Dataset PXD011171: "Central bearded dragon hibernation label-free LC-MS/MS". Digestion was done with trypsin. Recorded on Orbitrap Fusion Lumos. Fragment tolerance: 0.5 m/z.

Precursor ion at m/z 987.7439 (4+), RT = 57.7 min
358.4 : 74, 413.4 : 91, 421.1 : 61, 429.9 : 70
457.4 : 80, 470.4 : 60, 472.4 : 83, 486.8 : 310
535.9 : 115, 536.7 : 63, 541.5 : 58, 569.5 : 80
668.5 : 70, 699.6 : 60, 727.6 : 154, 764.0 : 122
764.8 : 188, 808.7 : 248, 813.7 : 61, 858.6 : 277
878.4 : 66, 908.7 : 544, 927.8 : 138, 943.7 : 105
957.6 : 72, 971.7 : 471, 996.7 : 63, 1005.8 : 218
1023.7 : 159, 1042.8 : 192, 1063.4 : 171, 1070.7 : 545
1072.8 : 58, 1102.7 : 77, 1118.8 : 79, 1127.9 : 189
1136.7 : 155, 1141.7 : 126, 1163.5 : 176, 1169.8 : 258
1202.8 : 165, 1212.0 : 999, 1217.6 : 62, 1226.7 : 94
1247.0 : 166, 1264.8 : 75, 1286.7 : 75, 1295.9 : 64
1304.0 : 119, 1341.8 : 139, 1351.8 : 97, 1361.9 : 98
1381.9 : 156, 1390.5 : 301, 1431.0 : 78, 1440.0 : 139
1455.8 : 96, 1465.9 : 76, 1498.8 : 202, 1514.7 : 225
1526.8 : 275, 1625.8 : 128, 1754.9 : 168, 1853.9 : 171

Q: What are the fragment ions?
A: y8 908.7, y9 1023.7, y10 1136.7, y11 1264.8, y12 1351.8, y13 1465.9, y14 1625.8, y14++ 813.7, y15 1754.9, y16 1853.9, y16++ 927.8, y18++ 1005.8, y19++ 1063.4, y20++ 1127.9, y21++ 1163.5, y22++ 1212.0, y25++ 1361.9, y26++ 1390.5, y27++ 1440.0, b6 727.6, b7 858.6, b7++ 429.9, b8 971.7, b9 1070.7, b9++ 535.9, b10 1169.8, b11 1226.7, b12 1341.8, b13 1455.8, b14 1526.8, b14++ 764.0, y18-H2O++ 996.7, y22-H2O++ 1202.8, y27-H2O++ 1431.0, a6 699.6, a8 943.7, a9 1042.8, a10 1141.7, a14 1498.8

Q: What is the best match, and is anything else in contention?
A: TLRC(cam)PVMLVVGDNAPAEDGVVEC(cam)NSKLDPTTTTFLK 0.99

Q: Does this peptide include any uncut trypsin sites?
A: Number missed: 2, directly after R3 and K26.

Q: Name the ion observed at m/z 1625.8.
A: Peak m/z 1625.8 -> y14: the last 14 residues (CNSKLDPTTTTFLK), charge 1+.

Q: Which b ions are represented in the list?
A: b6, b7, b8, b9, b10, b11, b12, b13 and b14.

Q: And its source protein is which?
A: Protein NDRG4 isoform X1 (NDRG4, A0ABM5EU35), residues 275 to 310.